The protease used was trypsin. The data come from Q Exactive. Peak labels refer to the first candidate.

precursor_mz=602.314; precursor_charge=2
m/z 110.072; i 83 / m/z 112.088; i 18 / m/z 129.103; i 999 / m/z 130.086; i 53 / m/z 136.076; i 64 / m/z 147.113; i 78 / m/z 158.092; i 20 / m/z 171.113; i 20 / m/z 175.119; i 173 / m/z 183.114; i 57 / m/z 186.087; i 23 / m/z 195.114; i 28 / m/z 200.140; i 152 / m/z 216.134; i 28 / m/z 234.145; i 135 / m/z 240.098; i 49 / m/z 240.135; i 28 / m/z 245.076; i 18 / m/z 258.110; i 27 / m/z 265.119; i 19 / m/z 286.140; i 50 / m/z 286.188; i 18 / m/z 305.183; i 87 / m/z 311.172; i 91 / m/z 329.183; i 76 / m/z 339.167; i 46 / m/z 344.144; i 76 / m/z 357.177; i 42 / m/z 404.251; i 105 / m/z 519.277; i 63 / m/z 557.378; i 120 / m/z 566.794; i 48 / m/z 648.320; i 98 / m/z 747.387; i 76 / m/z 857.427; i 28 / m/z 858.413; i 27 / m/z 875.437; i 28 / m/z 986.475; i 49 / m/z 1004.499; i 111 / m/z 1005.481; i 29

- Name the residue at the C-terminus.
  That is lysine (K).

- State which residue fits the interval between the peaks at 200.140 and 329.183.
  Difference 129.043, in line with glutamate (E) (residue mass 129.043).

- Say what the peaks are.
  147.113: y1
234.145: y2
305.183: y3
404.251: y4
519.277: y5
648.320: y6
747.387: y7
875.437: y8
1004.499: y9
566.794: y10²⁺
200.140: b2
329.183: b3
129.103: y1-H2O
130.086: y1-NH3
216.134: y2-H2O
857.427: y8-H2O
858.413: y8-NH3
986.475: y9-H2O
183.114: b2-NH3
311.172: b3-H2O
171.113: int(VA)
240.098: int(EQ-H2O)
245.076: int(ED)
258.110: int(EQ)
286.140: int(DVA)
339.167: int(EQV-H2O)
344.144: int(VED)
357.177: int(EQV)

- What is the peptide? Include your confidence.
  AKEQVEDVASK [secure, 99%]

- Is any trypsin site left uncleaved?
  1 missed, following K2.